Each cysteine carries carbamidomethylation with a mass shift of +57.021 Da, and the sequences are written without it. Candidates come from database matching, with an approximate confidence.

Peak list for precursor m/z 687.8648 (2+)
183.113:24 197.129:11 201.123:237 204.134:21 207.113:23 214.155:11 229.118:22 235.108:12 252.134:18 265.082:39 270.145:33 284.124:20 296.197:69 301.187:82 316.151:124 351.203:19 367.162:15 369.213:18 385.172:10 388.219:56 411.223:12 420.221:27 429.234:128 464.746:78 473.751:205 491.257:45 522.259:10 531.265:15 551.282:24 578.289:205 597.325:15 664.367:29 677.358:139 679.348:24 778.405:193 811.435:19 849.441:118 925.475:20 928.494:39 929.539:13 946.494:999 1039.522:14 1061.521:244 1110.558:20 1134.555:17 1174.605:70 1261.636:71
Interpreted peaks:
mz,ion
420.221,y4
491.257,y5 +A
578.289,y6 +S
677.358,y7 +V
778.405,y8 +T
849.441,y9 +A
946.494,y10 +P
473.751,y10++
1061.521,y11 +D
531.265,y11++
1174.605,y12 +L
1261.636,y13 +S
201.123,b2 +IS
429.234,b4 +LD
597.325,b6 +PA
464.746,y10-H2O++
522.259,y11-H2O++
183.113,b2-H2O
296.197,b3-H2O
411.223,b4-H2O
679.348,p-NH3++
229.118,internal LD
252.134,internal PAT-H2O
270.145,internal PAT
284.124,internal DPA
316.151,internal SLD
369.213,internal PATV
385.172,internal DPAT
Top candidate: ISLDPATVSASASR (prob. 99%)
Molecular formula: C57H99N17O22 | Matched intensity: 87% | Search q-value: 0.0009 | Protein: Autophagy-related protein 33 (CTHT_0031200, G0S4J4) | Position in protein: 109-122 | Organism: Chaetomium thermophilum | Precursor neutral mass: 1373.715 Da | Peptide ends: one end was not made by the enzyme

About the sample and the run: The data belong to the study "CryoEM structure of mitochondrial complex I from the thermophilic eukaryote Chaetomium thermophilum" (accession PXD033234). The biological material was derived from Thermochaetoides thermophila. Conditions of this sample: material: purified mitochondrial complex I. Enzyme: trypsin. Data were collected with HCD fragmentation on Orbitrap Fusion Lumos.